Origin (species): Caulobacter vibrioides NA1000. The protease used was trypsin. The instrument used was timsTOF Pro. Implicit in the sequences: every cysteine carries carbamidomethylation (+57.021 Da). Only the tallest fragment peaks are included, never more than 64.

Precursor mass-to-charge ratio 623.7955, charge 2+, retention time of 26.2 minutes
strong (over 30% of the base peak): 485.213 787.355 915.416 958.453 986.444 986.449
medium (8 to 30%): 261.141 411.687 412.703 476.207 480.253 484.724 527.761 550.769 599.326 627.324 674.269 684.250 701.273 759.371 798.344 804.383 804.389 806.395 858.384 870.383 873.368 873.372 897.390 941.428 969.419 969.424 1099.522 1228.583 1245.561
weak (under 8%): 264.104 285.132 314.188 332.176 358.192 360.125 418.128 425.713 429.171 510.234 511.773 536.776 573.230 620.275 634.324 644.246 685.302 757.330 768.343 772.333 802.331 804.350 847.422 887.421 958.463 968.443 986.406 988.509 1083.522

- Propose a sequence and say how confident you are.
    LTQHFCQALE: firm

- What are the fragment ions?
  261.141 = y2; 285.132 = int. HF; 332.176 = y3; 480.253 = b4; 484.724 = b8-H2O 2+; 485.213 = b8-NH3 2+; 599.326 = a5; 620.275 = y5; 627.324 = b5; 787.355 = b6; 887.421 = a7; 897.390 = b7-H2O; 915.416 = b7; 958.453 = a8; 968.443 = b8-H2O; 969.424 = b8-NH3; 986.449 = b8; 1099.522 = b9

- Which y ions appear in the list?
  y2, y3 and y5.